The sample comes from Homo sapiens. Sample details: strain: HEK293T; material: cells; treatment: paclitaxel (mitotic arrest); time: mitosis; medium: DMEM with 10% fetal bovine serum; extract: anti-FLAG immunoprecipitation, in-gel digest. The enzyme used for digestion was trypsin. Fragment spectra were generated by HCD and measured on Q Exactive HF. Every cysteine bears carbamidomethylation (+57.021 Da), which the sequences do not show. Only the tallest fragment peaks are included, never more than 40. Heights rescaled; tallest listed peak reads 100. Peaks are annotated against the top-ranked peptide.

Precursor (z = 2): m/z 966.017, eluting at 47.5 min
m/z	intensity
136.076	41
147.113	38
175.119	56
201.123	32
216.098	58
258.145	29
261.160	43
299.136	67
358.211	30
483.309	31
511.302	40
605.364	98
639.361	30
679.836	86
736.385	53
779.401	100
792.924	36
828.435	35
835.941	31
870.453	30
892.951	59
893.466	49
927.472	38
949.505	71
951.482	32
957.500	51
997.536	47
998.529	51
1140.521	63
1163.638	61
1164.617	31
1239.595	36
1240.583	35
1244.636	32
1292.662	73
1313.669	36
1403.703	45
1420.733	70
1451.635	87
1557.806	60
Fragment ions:
mz,ion
147.113,y1
258.145,y2-H2O
261.160,b2
483.309,a4
511.302,b4
639.361,b5
679.836,b11^2
736.385,b12^2
779.401,y13^2
792.924,b13^2
828.435,b14^2
835.941,y14^2
892.951,b15^2
949.505,y8
957.500,precursor-NH3^2
1163.638,y10
1292.662,y11
1403.703,y12-NH3
1420.733,y12
1557.806,y13
Best candidate: FLLHQETLPEQLLAEK plus a sodium ion in place of a proton (+21.982 Da), site not determined
Match probability: 0.90
Close rivals: none found
From protein: Nuclear pore complex protein Nup133 (NUP133, Q8WUM0) | Location: 1001-1016 | Protein's organism: Homo sapiens | Precursor neutral mass: 1930.019 Da